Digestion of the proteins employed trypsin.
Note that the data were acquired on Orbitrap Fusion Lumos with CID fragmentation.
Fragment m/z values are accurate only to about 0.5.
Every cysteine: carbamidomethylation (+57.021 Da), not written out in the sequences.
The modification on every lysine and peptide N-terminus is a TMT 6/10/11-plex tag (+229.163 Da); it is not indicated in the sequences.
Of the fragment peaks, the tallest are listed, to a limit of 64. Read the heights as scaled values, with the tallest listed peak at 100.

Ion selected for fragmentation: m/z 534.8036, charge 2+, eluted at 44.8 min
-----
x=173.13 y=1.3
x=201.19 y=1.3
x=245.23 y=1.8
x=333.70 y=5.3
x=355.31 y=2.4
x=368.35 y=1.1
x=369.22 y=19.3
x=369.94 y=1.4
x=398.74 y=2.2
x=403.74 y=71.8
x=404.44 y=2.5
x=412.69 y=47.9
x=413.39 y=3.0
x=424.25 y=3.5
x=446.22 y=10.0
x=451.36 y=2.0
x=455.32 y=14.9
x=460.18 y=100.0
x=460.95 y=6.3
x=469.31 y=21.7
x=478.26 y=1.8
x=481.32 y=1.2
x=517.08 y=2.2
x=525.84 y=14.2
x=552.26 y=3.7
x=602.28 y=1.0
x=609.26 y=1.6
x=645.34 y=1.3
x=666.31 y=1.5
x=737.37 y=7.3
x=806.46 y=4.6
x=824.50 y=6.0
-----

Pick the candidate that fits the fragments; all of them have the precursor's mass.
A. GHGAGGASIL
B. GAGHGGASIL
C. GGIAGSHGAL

A; GHGAGGASIL.

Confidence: confident, 99%
Peak labels: 460.18: y5, 403.74: b8-H2O++, 412.69: b8++, 469.31: b9++, 369.22: b7++, 525.84: precursor-H2O++, 737.37: b7, 824.50: b8, 333.70: b6++, 806.46: b8-H2O, 552.26: b4, 424.25: b2, 517.08: y6, 245.23: y2, 609.26: b5, 666.31: b6